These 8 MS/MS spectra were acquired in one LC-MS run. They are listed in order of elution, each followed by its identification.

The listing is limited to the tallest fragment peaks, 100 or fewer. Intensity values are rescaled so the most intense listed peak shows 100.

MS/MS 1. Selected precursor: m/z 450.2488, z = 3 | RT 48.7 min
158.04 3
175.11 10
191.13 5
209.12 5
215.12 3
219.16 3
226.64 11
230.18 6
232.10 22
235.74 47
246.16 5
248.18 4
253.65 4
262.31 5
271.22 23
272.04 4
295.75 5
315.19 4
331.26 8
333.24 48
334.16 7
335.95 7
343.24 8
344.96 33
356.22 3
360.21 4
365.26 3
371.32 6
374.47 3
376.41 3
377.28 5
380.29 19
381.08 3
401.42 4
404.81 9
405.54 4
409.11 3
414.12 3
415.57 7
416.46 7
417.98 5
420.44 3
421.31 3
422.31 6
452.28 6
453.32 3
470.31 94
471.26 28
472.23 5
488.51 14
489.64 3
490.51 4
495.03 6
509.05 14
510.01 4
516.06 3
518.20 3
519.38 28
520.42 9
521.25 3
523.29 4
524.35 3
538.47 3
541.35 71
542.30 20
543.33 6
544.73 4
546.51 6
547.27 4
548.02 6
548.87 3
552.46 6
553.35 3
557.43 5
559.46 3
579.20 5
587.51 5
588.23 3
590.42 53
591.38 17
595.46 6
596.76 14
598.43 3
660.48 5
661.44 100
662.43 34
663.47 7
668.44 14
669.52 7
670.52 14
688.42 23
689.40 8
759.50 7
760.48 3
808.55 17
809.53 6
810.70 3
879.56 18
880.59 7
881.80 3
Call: [+229.1629]-FAAAAFAHSAR
Certainty: high
Mass error: -0.4 ppm; Bond coverage: 9 of 10
Explained peaks: [(175.11, "y1"), (246.16, "y2"), (333.24, "y3"), (470.31, "y4"), (235.74, "y4^2"), (541.35, "y5"), (271.22, "y5^2"), (688.42, "y6"), (344.96, "y6^2"), (759.50, "y7"), (380.29, "y7^2"), (377.28, "b1"), (519.38, "b3"), (590.42, "b4"), (661.44, "b5"), (331.26, "b5^2"), (808.55, "b6"), (404.81, "b6^2"), (879.56, "b7"), (509.05, "b8^2"), (315.19, "y3-H2O"), (452.28, "y4-H2O"), (471.26, "y4 isotope"), (520.42, "b3 isotope"), (542.30, "y5 isotope"), (591.38, "b4 isotope"), (662.43, "b5 isotope"), (689.40, "y6 isotope"), (760.48, "y7 isotope"), (809.53, "b6 isotope"), (880.59, "b7 isotope")]

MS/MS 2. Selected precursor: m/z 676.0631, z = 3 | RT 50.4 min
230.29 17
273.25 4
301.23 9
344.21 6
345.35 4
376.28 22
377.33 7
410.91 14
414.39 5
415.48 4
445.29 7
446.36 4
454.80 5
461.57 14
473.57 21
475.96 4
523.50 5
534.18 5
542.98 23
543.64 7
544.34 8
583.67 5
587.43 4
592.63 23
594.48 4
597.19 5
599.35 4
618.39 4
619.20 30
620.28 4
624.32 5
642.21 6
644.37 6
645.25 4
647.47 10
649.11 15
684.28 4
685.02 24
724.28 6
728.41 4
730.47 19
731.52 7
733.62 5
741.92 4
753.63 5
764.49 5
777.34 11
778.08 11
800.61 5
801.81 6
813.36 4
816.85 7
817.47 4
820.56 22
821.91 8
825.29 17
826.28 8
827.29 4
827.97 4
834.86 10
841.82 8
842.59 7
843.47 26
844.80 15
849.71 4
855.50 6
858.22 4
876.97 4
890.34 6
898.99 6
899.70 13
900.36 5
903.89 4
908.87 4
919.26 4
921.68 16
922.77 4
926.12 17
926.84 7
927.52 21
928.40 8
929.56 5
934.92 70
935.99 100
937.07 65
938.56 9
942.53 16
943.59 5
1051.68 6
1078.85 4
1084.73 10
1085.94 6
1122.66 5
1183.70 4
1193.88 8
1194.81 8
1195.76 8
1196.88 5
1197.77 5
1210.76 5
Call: [+229.1629]-NEADALVYTSK[+229.1629]K[+229.1629]
Certainty: high
Mass error: -2.0 ppm; Bond coverage: 10 of 11; Source protein: Chaperone DnaK (PECAL_4P13820, A0A8J2SSY5)
Explained peaks: [(376.28, "y1"), (733.62, "y2"), (820.56, "y3"), (410.91, "y3^2"), (921.68, "y4"), (461.57, "y4^2"), (1084.73, "y5"), (542.98, "y5^2"), (1183.70, "y6"), (592.63, "y6^2"), (649.11, "y7^2"), (777.34, "y10^2"), (841.82, "y11^2"), (344.21, "b1"), (544.34, "b3"), (730.47, "b5"), (843.47, "b6"), (942.53, "b7"), (647.47, "b10^2"), (445.29, "a2"), (377.33, "y1 isotope"), (731.52, "b5 isotope"), (922.77, "y4 isotope"), (943.59, "b7 isotope")]

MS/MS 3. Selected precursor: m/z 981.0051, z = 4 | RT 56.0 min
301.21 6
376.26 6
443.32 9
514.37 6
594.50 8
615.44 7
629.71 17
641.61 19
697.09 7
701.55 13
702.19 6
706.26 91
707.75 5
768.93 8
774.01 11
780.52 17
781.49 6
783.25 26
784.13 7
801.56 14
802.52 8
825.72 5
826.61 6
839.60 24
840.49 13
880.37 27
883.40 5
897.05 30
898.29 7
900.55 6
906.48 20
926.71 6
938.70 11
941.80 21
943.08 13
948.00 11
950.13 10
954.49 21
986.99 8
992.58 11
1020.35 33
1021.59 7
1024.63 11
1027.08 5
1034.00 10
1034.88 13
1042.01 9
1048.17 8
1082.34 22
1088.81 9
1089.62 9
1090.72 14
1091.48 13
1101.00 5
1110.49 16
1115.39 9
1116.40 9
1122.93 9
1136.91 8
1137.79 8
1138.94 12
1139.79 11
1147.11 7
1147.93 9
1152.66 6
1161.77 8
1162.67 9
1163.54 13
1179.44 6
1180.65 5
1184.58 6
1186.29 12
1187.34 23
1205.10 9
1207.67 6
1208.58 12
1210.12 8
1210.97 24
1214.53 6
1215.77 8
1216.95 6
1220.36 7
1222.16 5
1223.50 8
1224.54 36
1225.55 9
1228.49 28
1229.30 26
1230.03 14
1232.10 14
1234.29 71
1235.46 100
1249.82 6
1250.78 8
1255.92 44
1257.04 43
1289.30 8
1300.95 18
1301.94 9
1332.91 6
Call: [+229.1629]-AAAATGEVK[+229.1629]GSYLNM[+15.9949]TAGNNDEMITRGEFAK[+229.1629]
Certainty: fairly high
Mass error: -2.6 ppm; Bond coverage: 14 of 30
Explained peaks: [(376.26, "y1"), (594.50, "y3"), (780.52, "y5"), (941.80, "y15^2"), (1122.93, "y18^2"), (1332.91, "y22^2"), (301.21, "b1"), (443.32, "b3"), (514.37, "b4"), (615.44, "b5"), (801.56, "b7"), (900.55, "b8"), (629.71, "b9^2"), (701.55, "b11^2"), (839.60, "b13^2"), (1020.35, "b16^2"), (1255.92, "b21^2"), (706.26, "y10^2 or y4-NH3"), (781.49, "y5 isotope"), (802.52, "b7 isotope")]

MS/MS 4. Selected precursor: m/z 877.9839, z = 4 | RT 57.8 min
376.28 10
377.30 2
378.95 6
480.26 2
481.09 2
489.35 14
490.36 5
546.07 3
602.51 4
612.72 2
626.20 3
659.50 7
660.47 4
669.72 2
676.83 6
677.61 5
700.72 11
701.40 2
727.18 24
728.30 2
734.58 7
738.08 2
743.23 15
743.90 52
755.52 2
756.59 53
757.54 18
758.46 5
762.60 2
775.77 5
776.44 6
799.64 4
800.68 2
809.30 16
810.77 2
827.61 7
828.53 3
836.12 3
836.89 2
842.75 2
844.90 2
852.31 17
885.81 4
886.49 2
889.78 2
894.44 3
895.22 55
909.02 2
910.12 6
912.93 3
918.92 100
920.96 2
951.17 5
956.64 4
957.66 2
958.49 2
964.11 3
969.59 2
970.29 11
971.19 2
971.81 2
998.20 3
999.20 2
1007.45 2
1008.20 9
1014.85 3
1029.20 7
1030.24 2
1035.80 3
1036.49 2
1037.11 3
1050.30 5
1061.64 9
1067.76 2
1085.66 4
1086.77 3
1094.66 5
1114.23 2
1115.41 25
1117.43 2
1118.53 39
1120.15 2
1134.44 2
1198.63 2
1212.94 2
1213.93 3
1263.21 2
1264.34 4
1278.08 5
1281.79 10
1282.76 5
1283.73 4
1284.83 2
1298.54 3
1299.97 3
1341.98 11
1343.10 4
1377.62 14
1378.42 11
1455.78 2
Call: [+229.1629]-VSGK[+229.1629]EMC[+57.0215]SDAFK[+229.1629]AEPVEEAPGIIK[+229.1629]
Certainty: high
Mass error: -1.8 ppm; Bond coverage: 11 of 23
Explained peaks: [(376.28, "y1"), (489.35, "y2"), (602.51, "y3"), (659.50, "y4"), (756.59, "y5"), (827.61, "y6"), (956.64, "y7"), (1085.66, "y8"), (1281.79, "y10"), (1029.20, "y15^2"), (727.18, "b9^2"), (700.72, "b13^3"), (1341.98, "b18^2"), (895.22, "b18^3"), (1377.62, "b19^2"), (918.92, "b19^3"), (970.29, "b21^3"), (377.30, "y1 isotope"), (490.36, "y2 isotope"), (660.47, "y4 isotope"), (757.54, "y5 isotope"), (828.53, "y6 isotope"), (957.66, "y7 isotope"), (1282.76, "y10 isotope")]

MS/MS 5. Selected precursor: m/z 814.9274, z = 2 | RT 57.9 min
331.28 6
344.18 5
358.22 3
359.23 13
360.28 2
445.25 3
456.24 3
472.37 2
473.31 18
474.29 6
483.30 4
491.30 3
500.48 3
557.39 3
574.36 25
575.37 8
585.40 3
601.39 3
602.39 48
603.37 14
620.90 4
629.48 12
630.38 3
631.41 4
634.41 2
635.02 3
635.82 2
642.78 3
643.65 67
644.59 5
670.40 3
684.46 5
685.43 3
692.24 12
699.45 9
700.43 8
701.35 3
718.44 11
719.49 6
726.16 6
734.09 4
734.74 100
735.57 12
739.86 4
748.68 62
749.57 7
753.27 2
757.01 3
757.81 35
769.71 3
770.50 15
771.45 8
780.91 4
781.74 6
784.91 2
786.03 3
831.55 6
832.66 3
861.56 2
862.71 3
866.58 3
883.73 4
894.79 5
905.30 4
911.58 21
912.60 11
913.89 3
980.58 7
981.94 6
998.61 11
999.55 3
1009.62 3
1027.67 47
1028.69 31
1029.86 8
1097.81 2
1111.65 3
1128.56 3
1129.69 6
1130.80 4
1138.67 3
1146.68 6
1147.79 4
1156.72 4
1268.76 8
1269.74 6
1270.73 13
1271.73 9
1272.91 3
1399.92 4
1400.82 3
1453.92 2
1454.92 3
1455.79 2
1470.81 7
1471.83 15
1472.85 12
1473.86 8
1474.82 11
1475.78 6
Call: [+229.1629]-ENEPVLSMRPID
Certainty: high
Mass error: -2.5 ppm; Bond coverage: 11 of 11; Source protein: Photosystem II CP43 reaction center protein (PCAL00307_LOCUS15663, A0A7S4A0M5)
Explained peaks: [(344.18, "y3"), (500.48, "y4"), (631.41, "y5"), (718.44, "y6"), (831.55, "y7"), (1027.67, "y9"), (1156.72, "y10"), (1270.73, "y11"), (359.23, "b1"), (473.31, "b2"), (602.39, "b3"), (699.45, "b4"), (911.58, "b6"), (998.61, "b7"), (1129.69, "b8"), (643.65, "b9^2"), (692.24, "b10^2"), (748.68, "b11^2"), (483.30, "y4-NH3"), (1009.62, "y9-H2O"), (1138.67, "y10-H2O"), (456.24, "b2-NH3"), (585.40, "b3-NH3"), (980.58, "b7-H2O"), (1111.65, "b8-H2O"), (1268.76, "b9-NH3"), (331.28, "a1"), (445.25, "a2"), (574.36, "a3"), (770.50, "a5"), (360.28, "b1 isotope"), (474.29, "b2 isotope"), (603.37, "b3 isotope"), (719.49, "y6 isotope"), (832.66, "y7 isotope"), (999.55, "b7 isotope"), (1028.69, "y9 isotope"), (1130.80, "b8 isotope"), (1269.74, "b9-NH3 isotope"), (1271.73, "y11 isotope")]

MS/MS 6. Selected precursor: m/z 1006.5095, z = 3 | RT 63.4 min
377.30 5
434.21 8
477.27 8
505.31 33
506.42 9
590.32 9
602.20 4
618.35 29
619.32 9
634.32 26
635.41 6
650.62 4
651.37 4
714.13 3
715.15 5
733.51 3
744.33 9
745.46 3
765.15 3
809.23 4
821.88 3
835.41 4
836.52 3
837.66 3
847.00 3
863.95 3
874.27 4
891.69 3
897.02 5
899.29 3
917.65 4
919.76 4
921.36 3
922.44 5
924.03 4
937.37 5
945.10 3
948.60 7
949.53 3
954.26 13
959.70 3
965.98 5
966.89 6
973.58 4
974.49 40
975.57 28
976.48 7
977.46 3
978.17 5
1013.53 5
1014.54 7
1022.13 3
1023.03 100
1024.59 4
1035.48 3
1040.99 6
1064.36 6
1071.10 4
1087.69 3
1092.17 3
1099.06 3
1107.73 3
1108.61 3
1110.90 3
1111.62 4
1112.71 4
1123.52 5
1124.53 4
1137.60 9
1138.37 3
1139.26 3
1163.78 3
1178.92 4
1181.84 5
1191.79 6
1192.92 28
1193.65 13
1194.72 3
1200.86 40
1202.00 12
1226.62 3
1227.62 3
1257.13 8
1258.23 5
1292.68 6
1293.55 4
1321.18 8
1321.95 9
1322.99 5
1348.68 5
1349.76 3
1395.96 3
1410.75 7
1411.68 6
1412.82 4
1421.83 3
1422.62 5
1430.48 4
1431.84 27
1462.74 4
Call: [+229.1629]-FGAIPSGDLPSRELGPAWTSDETQTR
Certainty: high
Mass error: -0.9 ppm; Bond coverage: 11 of 25; Source protein: Peptidase M16 N-terminal domain-containing protein (PCAL00307_LOCUS8866, A0A7S3ZTF9)
Explained peaks: [(634.32, "y5"), (937.37, "y8"), (1123.52, "y9"), (1348.68, "y12"), (965.98, "y17^2"), (1108.61, "y20^2"), (1200.86, "y22^2"), (1292.68, "y24^2"), (1321.18, "y25^2"), (377.30, "b1"), (434.21, "b2"), (618.35, "b4"), (974.49, "b8"), (1087.69, "b9"), (835.41, "b14^2"), (863.95, "b15^2"), (1192.92, "b21^2"), (1410.75, "b12-NH3"), (477.27, "a3"), (590.32, "a4"), (505.31, "y4 or b3"), (619.32, "b4 isotope"), (635.41, "y5 isotope"), (975.57, "b8 isotope"), (1124.53, "y9 isotope"), (1349.76, "y12 isotope"), (1411.68, "b12-NH3 isotope")]

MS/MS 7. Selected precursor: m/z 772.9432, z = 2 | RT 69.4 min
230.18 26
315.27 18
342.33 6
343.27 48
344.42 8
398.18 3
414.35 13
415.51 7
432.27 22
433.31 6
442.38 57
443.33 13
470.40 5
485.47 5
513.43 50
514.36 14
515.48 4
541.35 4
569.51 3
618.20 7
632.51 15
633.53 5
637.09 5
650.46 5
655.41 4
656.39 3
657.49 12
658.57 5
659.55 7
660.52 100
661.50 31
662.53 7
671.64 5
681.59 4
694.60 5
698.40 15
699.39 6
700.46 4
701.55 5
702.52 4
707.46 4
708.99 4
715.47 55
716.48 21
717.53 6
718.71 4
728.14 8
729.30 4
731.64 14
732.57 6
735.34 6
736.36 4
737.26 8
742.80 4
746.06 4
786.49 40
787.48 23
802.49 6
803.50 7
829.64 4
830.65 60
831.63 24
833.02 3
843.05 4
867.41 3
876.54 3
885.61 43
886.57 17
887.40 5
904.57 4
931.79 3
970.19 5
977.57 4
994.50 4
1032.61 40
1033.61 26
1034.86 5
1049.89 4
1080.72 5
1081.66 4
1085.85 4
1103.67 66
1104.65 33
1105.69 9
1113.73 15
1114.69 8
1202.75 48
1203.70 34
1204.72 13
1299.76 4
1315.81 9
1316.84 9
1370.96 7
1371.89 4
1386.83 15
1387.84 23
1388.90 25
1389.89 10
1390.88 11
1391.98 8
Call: [+229.1629]-LVAFVAPGEWAR
Certainty: high
Mass error: +0.3 ppm; Bond coverage: 9 of 11; Source protein: histidine--tRNA ligase (PECAL_1P04300, A0A8J2S4E3)
Explained peaks: [(432.27, "y3"), (715.47, "y6"), (786.49, "y7"), (885.61, "y8"), (1032.61, "y9"), (1103.67, "y10"), (1202.75, "y11"), (343.27, "b1"), (442.38, "b2"), (513.43, "b3"), (660.52, "b4"), (830.65, "b6"), (1113.73, "b9"), (1299.76, "b10"), (1370.96, "b11"), (698.40, "y6-NH3"), (315.27, "a1"), (485.47, "a3"), (632.51, "a4"), (731.64, "a5"), (414.35, "y3-H2O or a2"), (433.31, "y3 isotope"), (514.36, "b3 isotope"), (661.50, "b4 isotope"), (699.39, "y6-NH3 isotope"), (716.48, "y6 isotope"), (787.48, "y7 isotope"), (831.63, "b6 isotope"), (886.57, "y8 isotope"), (1033.61, "y9 isotope"), (1104.65, "y10 isotope"), (1114.69, "b9 isotope"), (1203.70, "y11 isotope"), (1371.89, "b11 isotope")]

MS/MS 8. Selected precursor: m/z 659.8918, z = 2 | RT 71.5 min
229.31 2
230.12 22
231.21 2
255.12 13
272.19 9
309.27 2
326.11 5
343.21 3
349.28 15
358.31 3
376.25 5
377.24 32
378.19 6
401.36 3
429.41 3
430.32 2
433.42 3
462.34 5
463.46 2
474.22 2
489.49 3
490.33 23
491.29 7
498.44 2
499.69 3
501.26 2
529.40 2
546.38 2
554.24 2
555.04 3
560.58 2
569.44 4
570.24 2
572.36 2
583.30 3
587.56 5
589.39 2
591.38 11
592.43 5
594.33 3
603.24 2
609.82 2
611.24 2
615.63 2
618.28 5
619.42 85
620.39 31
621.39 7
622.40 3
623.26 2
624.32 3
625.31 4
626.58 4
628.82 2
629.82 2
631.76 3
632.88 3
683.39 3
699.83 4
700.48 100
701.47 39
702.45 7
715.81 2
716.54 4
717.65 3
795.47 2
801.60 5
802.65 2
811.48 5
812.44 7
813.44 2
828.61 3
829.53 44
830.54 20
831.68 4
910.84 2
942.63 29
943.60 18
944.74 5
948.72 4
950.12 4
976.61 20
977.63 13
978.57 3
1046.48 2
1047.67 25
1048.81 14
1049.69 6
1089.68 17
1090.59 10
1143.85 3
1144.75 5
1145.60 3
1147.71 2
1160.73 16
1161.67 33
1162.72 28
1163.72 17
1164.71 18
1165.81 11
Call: [+229.1629]-FLEPLFAPR
Certainty: high
Mass error: +3.2 ppm; Bond coverage: 7 of 8; Source protein: UBA domain-containing protein (PECAL_5P25140, A0A8J2X274)
Explained peaks: [(272.19, "y2"), (343.21, "y3"), (700.48, "y6"), (829.53, "y7"), (942.63, "y8"), (377.24, "b1"), (619.42, "b3"), (716.54, "b4"), (976.61, "b6"), (1047.67, "b7"), (1144.75, "b8"), (255.12, "y2-NH3"), (812.44, "y7-NH3"), (349.28, "a1"), (462.34, "a2"), (591.38, "a3"), (801.60, "a5"), (490.33, "y4 or b2"), (378.19, "b1 isotope"), (620.39, "b3 isotope"), (701.47, "y6 isotope"), (813.44, "y7-NH3 isotope"), (830.54, "y7 isotope"), (943.60, "y8 isotope"), (977.63, "b6 isotope"), (1048.81, "b7 isotope"), (1145.60, "b8 isotope")]

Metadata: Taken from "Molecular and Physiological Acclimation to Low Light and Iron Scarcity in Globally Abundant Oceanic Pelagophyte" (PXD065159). Species: Pelagomonas calceolata. The study examines how the marine pelagophyte Pelagomonas calceolata acclimates to combined iron and light limitation. Cultures grown at high or low light and iron replete, deplete, or iron-resupplied were sampled at day and night for TMT-labelled proteomics, pooled into five TMT 10-plex sets with internal reference channels and fractionated by high-pH chromatography. Cell pellets lysed, proteins reduced, alkylated, trypsin digested, C18 desalted, TMT10plex labelled with pooled reference channels, five sets fractionated by high-pH C18 and analysed on an LTQ Orbitrap Velos. Recorded for this sample: strain: CCMP1756; material: cells; medium: Aquil synthetic seawater; mixed conditions: iron replete, deplete and resupply at high and low light, day and night, plus pooled reference; fraction: 10. Proteins were subjected to digestion with trypsin. Fragmentation by CID; spectra measured on LTQ Orbitrap Velos. Fragment tolerance: 0.5 m/z.